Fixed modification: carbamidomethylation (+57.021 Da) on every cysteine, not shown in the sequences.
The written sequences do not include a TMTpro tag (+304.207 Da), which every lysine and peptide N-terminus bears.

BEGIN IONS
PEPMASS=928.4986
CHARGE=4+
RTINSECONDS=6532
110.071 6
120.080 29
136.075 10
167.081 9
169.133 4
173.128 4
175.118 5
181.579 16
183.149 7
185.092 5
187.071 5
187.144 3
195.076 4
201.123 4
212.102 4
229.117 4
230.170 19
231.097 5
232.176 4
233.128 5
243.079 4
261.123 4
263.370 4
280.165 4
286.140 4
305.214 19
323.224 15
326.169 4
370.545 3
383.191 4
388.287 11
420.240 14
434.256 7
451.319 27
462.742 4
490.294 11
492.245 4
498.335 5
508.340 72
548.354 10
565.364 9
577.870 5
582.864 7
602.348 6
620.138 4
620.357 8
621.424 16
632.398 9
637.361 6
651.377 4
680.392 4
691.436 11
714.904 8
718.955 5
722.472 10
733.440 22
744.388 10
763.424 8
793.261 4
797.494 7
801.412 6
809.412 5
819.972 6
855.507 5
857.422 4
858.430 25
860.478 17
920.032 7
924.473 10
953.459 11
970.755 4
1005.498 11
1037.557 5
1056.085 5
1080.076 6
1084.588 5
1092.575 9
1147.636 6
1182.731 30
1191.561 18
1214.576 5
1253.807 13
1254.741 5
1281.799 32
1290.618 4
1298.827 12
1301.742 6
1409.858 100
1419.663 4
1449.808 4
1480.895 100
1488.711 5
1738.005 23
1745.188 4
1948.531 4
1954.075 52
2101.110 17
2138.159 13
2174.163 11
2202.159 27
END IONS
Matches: {"DVTLPLEAERPLVTDM[Oxidation]TPSLETEMTLGK": "65%", "DVTLPLEAERPLVTDMTPSLETEM[Oxidation]TLGK": "35%"}
Too few site-determining ions to place the modification firmly.
Neutral mass: 3709.965 Da
Fragment assignments for the leading candidate: int TPS (286.140); tag ion (305.214); b1 (420.240); y1 (451.319); y2 (508.340); b3-18 (602.348); b3 (620.357); y3 (621.424); b10^2 (714.904); y4 (722.472); b4 (733.440); b11^2 (763.424); b12^2 (819.972); b14^2 (920.032); b17-18^2 (1092.575); b13 (1738.005); b15 (1954.075); b16 (2101.110); b17-64 (2138.159); a17 (2174.163); b17 (2202.159)

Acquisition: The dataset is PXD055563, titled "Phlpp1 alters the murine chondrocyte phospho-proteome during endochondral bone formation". Sample species: Mus musculus. Proteins were cut into peptides with trypsin. Analysis was carried out on Orbitrap Fusion Lumos.